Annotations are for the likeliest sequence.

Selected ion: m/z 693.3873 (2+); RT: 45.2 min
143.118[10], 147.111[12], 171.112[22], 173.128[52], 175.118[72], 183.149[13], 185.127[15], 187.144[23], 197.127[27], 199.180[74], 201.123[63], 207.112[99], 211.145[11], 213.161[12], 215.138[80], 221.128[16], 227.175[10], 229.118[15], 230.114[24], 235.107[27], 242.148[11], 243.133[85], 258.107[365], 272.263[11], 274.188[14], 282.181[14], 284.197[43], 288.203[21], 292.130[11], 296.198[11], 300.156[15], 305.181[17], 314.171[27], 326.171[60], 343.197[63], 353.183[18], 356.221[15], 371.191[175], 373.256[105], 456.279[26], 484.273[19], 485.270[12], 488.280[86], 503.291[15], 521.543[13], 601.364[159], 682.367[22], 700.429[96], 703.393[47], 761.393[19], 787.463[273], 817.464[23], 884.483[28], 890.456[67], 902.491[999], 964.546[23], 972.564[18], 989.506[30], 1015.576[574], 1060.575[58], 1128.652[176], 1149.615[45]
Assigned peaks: y1 (175.12), y2 (274.19), y3 (373.26), y4 (488.28), y5 (601.36), y6 (700.43), y7 (787.46), y8 (902.49), y9 (1015.58), y10 (1128.65), b3 (258.11), b4 (371.19), b5 (484.27), y8-H2O (884.48), b4-H2O (353.18), a3 (230.11), a4 (343.20), a5 (456.28), internal LI-CO (199.18), internal ID-CO (201.12), internal VL (213.16), internal EL-CO (215.14), internal LI (227.18), internal ID (229.12), internal EL (243.13), internal AEL (314.17)
Best match: GAELIDSVLDVVR
Chance of being right: 99%
Modified residues: none
Calculated monoisotopic mass: 1384.7562 Da
Matched intensity: 79%
Cleavages seen: 10 of 12
Termini: one end was not made by the enzyme

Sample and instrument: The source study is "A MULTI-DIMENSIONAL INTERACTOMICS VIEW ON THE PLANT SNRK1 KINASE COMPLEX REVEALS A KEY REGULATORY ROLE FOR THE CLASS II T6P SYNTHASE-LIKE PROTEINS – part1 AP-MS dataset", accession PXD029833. Sample from Arabidopsis thaliana. GSrhino tag affinity purification on IgG magnetic beads from total protein extracts (some with DSP cross-linking or digitonin, or TAP), on-bead or in-solution Trypsin/Lys-C digestion, label-free LC-MS/MS on LTQ Orbitrap Velos or Q Exactive. The proteins underwent trypsin digestion.